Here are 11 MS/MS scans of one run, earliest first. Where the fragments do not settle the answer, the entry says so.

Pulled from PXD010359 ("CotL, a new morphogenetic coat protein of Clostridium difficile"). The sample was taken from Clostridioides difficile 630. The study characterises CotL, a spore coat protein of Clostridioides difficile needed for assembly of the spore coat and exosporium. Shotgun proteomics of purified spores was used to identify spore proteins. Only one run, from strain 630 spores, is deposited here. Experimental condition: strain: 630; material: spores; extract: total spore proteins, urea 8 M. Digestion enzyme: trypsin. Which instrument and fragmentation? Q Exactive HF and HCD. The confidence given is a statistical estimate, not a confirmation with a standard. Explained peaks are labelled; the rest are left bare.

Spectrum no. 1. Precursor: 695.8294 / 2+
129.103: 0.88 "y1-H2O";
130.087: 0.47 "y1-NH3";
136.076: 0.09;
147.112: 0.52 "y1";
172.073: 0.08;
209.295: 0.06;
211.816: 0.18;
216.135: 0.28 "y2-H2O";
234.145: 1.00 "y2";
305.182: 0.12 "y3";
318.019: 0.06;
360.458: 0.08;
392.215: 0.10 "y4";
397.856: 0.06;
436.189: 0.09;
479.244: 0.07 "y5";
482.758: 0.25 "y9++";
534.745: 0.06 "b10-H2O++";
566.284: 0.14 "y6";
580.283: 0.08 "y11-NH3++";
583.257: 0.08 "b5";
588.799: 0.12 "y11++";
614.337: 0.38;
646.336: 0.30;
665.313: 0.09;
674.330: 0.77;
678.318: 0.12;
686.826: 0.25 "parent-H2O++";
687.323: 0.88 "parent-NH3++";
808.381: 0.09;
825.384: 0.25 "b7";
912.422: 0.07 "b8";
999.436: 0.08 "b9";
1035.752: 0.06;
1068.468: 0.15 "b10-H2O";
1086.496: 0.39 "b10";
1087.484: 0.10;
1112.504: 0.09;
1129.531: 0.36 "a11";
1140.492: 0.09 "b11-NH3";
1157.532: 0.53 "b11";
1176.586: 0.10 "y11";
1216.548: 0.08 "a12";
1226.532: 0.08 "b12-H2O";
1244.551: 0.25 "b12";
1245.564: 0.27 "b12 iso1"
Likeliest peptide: [Carbamyl]-GNPDRIESSSASK (confidence 90%)
Modified residues: carbamylation on the N-terminus | Calculated monoisotopic mass: 1389.6484 Da | Matched intensity: 75% | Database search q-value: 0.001 | Protein match: Glycine reductase complex component B gamma subunit (Selenocysteine) (grdB, Q185M3) | Stretches of unproven order: G1-N2, P3-D4, I6-E7

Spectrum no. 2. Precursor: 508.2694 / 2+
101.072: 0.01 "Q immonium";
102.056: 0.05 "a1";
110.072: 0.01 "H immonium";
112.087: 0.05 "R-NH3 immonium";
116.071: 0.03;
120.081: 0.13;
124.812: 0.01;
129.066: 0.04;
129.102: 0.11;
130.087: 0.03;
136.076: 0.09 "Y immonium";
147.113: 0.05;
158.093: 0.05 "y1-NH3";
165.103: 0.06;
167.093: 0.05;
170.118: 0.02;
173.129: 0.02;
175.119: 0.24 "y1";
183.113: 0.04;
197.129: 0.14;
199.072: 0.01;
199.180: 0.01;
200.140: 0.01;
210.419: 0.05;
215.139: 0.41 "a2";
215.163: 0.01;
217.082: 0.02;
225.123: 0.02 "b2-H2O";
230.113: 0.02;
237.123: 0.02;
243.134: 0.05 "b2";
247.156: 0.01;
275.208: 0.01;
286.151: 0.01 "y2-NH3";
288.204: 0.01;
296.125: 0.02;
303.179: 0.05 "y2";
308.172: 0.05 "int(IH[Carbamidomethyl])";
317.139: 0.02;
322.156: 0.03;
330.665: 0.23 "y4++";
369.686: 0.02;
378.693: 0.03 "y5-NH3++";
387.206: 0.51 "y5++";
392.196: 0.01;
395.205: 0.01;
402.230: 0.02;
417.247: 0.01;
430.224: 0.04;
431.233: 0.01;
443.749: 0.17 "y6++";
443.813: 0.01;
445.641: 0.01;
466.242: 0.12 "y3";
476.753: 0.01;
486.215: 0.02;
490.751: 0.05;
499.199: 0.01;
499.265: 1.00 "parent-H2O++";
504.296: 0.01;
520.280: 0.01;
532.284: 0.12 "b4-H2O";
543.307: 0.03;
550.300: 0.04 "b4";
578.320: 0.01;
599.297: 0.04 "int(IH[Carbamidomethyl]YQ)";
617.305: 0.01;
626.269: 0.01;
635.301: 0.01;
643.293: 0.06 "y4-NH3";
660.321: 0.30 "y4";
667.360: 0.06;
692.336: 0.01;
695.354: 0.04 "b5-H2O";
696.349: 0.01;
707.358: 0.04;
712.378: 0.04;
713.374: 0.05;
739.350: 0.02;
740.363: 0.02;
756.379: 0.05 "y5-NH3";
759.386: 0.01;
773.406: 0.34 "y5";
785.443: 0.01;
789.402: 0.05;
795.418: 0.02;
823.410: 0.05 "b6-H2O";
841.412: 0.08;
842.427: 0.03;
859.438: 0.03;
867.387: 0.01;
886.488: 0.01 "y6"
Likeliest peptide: EIIH[Carbamidomethyl]YQR (confidence 90%)
Modified residues: carbamidomethylation on H4 | Calculated monoisotopic mass: 1014.5247 Da | Matched intensity: 70% | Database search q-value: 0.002 | Protein match: Spore coat protein, manganese catalase (cotD, Q181Y5) | Stretches of unproven order: none

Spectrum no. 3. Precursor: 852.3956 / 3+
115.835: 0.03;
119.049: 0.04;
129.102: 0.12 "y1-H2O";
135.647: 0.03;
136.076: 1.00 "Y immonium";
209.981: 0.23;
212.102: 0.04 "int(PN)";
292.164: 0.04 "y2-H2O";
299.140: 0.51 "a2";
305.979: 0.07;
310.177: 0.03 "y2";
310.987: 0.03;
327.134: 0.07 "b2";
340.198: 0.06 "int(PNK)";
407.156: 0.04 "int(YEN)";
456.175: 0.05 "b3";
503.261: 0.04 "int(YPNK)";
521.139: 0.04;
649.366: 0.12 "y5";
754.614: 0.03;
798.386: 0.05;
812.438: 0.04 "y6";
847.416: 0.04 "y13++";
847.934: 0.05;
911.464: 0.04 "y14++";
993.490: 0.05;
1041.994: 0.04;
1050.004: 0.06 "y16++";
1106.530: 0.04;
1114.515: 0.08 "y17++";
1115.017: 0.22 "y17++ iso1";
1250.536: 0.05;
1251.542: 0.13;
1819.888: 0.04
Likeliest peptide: YYENYQVADRYYNYPNKYK picked at isotope +1 (confidence 90%)
Modified residues: none | Calculated monoisotopic mass: 2553.1601 Da | Matched intensity: 73% | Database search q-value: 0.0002 | Protein match: Spore coat protein CotA (cotA, Q186G8) | Stretches of unproven order: N4-Y5, V7-N13, P15-K17, Y18-K19

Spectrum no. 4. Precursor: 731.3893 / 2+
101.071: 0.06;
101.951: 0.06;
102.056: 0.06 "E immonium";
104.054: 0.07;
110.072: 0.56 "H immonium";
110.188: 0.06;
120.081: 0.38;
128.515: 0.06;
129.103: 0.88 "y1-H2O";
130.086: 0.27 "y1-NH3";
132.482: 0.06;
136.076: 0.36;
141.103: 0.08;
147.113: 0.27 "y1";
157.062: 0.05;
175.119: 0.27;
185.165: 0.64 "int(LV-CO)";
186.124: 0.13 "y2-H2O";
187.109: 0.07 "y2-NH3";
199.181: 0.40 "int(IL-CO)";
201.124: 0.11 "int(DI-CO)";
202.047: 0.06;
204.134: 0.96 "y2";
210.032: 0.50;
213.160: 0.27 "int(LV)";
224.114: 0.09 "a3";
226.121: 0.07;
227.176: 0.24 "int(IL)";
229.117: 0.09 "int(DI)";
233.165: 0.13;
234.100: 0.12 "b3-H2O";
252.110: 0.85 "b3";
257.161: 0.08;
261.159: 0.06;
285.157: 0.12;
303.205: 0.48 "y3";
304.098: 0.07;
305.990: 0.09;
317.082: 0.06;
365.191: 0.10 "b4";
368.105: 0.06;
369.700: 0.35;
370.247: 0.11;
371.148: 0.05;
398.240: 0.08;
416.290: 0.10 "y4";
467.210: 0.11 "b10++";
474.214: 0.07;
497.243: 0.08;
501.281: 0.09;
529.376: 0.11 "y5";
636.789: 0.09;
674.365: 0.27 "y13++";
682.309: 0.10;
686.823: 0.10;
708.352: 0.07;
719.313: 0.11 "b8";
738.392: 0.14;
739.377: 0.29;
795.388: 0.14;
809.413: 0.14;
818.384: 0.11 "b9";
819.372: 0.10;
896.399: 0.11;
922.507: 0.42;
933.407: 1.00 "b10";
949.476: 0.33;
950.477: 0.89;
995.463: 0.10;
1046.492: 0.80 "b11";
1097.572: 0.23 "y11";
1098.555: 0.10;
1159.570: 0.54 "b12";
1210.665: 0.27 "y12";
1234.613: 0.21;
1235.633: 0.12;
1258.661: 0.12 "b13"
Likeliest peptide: GGHLD[Dehydrated]GEAVDILVGK (confidence 60%); GGHLDGE[Dehydrated]AVDILVGK (confidence 15%); GGHLDGEAVD[Dehydrated]ILVGK (confidence 10%); anything else (confidence 15%)
Protein match: Hydroxymethylpyrimidine/phosphomethylpyrimidine kinase (thiD, Q186F5)

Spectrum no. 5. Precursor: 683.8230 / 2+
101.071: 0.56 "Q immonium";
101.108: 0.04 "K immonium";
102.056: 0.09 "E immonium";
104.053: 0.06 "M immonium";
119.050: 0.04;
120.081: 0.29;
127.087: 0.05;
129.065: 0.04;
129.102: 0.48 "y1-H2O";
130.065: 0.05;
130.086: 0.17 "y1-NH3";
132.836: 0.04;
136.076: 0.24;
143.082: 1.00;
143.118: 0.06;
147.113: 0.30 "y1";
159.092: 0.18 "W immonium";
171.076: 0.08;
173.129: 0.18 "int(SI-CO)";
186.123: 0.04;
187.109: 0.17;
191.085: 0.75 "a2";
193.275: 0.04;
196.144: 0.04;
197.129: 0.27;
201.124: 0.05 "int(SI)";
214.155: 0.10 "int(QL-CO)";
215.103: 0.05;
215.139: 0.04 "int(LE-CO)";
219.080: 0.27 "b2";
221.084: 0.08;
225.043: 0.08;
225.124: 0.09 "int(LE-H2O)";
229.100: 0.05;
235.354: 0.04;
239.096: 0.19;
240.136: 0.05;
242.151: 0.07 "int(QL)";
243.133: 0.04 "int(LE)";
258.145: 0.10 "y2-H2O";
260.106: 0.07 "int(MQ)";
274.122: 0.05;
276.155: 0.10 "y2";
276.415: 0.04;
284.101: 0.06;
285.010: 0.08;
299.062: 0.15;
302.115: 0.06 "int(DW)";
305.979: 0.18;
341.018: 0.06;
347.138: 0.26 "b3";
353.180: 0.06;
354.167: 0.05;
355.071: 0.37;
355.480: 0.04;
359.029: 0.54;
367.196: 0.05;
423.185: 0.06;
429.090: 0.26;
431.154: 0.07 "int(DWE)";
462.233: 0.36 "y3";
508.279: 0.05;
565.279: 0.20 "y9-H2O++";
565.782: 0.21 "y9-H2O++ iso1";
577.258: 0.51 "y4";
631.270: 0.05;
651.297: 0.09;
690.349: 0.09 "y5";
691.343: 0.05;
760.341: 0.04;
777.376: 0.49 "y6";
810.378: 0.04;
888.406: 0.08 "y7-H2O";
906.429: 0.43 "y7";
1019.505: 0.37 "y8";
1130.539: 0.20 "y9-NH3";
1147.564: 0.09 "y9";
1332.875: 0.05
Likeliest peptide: SMQLESIDWEK picked at isotope +1 (confidence 99%)
Modified residues: none | Calculated monoisotopic mass: 1364.6282 Da | Matched intensity: 57% | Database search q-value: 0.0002 | Protein match: Indole pyruvate ferredoxin/flavodoxin oxidoreductase (iorB, Q181W6) | Stretches of unproven order: S1-M2

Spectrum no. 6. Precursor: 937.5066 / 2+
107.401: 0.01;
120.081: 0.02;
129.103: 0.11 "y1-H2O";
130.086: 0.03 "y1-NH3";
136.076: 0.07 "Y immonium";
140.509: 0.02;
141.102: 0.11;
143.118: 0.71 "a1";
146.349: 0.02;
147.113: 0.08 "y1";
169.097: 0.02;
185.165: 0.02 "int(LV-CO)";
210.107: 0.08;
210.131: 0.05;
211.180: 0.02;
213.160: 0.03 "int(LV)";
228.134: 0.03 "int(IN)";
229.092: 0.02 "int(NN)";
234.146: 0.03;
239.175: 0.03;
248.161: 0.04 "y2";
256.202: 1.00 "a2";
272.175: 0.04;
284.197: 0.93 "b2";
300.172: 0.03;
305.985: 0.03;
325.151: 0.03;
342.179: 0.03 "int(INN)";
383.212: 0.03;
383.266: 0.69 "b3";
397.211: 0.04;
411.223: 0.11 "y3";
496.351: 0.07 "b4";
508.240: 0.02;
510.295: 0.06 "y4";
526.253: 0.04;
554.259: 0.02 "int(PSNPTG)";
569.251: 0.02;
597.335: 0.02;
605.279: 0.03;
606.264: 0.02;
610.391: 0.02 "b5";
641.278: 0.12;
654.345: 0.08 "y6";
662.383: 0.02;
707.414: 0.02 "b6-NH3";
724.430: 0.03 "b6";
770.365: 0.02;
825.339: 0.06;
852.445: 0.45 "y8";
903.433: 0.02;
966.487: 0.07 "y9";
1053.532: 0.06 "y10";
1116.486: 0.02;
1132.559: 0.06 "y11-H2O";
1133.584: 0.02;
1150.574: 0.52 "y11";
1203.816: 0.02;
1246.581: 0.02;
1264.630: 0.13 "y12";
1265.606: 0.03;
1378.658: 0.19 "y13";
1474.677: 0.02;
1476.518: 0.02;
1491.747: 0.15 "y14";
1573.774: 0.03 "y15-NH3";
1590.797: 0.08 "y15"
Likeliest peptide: [Carbamidomethyl]-ILVINNPSNPTGSVYTK (confidence 65%); anything else (confidence 35%)

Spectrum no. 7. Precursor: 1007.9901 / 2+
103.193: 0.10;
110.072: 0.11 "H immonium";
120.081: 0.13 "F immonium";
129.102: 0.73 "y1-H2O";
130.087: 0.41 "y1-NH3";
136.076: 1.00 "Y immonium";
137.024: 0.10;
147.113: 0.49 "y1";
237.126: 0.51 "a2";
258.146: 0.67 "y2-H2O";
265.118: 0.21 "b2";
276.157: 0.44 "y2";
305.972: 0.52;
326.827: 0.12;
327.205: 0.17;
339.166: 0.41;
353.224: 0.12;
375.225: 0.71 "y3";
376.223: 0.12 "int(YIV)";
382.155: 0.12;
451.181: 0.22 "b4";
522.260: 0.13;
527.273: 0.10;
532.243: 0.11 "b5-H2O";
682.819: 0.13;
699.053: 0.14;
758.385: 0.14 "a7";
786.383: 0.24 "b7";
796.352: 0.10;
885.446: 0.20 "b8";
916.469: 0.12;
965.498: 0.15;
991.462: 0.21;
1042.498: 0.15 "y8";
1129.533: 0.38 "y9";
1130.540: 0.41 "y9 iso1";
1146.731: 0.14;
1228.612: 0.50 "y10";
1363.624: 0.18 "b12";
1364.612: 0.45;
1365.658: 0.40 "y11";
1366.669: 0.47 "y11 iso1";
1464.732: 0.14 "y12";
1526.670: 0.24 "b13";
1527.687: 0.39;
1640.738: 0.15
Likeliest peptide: TYGEVVHVSEFDYIVEK picked at isotope +1 (confidence 99%)
Modified residues: none | Calculated monoisotopic mass: 2012.9731 Da | Matched intensity: 71% | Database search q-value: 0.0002 | Protein match: 4-hydroxybutyrate CoA transferase (cat2, Q185L2) | Stretches of unproven order: T1-Y2, G3-E4, E10-D12

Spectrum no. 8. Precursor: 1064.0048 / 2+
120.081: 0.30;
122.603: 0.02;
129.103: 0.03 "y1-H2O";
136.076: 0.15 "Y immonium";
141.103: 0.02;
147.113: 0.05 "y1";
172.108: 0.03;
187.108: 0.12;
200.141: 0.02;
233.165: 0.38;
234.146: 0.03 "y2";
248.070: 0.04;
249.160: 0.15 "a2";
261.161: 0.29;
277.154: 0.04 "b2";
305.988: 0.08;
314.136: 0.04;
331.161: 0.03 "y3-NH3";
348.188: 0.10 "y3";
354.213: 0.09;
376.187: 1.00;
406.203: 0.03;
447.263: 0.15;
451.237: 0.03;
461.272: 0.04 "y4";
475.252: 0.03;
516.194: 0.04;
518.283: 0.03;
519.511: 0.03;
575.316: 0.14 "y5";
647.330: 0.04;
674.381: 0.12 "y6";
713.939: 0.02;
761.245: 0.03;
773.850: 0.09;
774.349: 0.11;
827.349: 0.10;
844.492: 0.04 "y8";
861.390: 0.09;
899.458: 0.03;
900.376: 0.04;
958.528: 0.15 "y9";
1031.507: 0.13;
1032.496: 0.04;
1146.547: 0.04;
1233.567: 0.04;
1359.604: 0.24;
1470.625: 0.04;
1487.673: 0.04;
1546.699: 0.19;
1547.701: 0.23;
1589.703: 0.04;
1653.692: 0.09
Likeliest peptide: YLSC[Carbamidomethyl]SEEDAINGIVNLNSK picked at isotope +1 (confidence 98%)
Modified residues: carbamidomethylation on C4 | Calculated monoisotopic mass: 2124.9997 Da | Matched intensity: 19% | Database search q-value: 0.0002 | Protein match: Alanine--tRNA ligase (CD630_21630, Q185V2) | Stretches of unproven order: Y1-L2, S3-I10, G12-I13

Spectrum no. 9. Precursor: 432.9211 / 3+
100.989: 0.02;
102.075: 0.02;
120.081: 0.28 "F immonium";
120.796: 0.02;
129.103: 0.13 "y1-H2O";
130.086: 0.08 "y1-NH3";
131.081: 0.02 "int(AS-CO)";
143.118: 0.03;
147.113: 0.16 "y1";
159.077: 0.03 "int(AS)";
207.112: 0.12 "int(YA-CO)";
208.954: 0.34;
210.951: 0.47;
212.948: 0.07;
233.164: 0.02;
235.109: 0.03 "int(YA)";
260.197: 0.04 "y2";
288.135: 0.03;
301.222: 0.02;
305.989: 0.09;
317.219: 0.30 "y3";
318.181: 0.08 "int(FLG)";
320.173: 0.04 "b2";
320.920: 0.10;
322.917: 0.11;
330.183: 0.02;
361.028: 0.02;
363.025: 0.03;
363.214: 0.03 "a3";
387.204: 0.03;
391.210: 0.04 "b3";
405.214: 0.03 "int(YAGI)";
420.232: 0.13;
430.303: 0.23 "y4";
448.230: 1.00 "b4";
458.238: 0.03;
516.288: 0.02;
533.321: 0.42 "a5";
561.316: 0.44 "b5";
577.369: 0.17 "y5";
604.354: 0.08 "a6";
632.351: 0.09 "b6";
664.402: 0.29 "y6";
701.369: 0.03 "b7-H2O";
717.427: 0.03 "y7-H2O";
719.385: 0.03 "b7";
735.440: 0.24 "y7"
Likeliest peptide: RYAGIASFLGLK picked at isotope +1 (confidence 99%)
Modified residues: none | Calculated monoisotopic mass: 1294.7398 Da | Matched intensity: 74% | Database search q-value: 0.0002 | Protein match: Aldehyde-alcohol dehydrogenase (adhE1, Q184F6) | Stretches of unproven order: R1-Y2

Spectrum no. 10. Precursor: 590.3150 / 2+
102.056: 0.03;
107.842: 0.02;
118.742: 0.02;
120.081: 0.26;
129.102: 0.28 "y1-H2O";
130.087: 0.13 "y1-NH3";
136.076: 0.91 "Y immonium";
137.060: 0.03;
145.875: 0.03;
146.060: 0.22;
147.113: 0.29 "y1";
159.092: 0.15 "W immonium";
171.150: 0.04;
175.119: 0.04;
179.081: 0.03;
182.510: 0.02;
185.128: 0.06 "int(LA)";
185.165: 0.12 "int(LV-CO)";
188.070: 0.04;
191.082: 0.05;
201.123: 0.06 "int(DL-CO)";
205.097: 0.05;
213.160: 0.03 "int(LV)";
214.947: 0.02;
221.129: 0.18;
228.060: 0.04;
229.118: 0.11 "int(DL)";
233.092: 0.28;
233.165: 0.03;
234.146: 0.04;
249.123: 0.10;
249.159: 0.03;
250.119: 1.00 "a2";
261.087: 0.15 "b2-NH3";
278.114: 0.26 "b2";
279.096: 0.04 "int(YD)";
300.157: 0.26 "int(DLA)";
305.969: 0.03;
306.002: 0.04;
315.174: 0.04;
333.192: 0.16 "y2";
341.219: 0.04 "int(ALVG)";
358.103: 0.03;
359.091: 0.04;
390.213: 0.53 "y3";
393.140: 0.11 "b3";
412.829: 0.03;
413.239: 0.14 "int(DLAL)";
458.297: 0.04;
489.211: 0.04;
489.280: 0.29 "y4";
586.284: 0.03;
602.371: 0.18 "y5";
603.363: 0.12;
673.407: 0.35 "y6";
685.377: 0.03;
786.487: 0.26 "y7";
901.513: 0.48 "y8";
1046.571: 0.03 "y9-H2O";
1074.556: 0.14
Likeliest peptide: NYDLALVGWK picked at isotope +1 (confidence 99%)
Modified residues: none | Calculated monoisotopic mass: 1177.6132 Da | Matched intensity: 74% | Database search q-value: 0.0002 | Protein match: Solute-binding lipoprotein (CD630_11310, Q18AZ4) | Stretches of unproven order: N1-Y2

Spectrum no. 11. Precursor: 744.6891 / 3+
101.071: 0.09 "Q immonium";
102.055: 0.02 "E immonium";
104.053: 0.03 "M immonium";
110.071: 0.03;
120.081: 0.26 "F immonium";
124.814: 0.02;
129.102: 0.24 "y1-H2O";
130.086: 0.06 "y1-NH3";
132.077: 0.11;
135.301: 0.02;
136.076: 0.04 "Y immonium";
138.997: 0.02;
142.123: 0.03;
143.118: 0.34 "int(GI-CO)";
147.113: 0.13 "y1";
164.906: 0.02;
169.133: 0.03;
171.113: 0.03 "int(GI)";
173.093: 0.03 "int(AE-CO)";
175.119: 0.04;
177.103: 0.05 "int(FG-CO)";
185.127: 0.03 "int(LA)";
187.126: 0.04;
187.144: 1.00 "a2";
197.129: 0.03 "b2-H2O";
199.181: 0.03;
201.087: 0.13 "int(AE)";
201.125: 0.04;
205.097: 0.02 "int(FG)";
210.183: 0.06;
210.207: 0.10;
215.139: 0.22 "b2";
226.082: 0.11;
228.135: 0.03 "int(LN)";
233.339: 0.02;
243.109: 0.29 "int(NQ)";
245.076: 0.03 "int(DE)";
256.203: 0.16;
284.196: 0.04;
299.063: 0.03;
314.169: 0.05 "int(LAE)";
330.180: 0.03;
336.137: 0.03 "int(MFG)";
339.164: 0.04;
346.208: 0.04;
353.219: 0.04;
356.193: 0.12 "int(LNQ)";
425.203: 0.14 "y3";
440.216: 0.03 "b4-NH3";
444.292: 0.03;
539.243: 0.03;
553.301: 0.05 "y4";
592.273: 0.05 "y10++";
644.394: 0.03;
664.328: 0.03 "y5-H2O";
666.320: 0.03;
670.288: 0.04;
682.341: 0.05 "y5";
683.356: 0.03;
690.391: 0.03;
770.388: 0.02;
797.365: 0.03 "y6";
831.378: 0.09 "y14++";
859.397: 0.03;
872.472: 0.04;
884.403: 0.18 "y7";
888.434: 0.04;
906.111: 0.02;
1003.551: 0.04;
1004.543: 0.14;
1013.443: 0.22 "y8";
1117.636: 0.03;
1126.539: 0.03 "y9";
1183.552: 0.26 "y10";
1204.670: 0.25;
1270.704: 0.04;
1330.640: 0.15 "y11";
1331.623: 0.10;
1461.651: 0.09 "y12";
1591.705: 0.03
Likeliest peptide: TLNQLAEMFGIESDEKYDK picked at isotope +1 (confidence 98%)
Modified residues: none | Calculated monoisotopic mass: 2230.0464 Da | Matched intensity: 69% | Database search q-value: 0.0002 | Protein match: Carbon monoxide dehydrogenase (cooS, Q18CR1) | Stretches of unproven order: T1-L2, N3-L5, A6-E7, Y17-D18